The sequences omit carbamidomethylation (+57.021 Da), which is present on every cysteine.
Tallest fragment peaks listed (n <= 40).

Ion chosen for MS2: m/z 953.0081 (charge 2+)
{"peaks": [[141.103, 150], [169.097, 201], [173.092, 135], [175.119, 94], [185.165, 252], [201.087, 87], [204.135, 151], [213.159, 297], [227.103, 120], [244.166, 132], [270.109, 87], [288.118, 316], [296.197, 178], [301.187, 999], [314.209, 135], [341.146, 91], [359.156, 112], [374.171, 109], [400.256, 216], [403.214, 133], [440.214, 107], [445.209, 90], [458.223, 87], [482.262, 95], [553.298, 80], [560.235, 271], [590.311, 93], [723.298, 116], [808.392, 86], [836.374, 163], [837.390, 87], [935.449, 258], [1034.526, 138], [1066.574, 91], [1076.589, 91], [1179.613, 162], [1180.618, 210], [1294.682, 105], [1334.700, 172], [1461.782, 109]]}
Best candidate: no peptide assigned
Observed mass: 1904.002 Da

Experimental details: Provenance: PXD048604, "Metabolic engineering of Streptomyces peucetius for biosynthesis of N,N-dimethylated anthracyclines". The sample was obtained from Streptomyces peucetius subsp. caesius. Protein digestion was performed with trypsin. The fragmentation method was HCD, and the measurements were made on Q Exactive HF.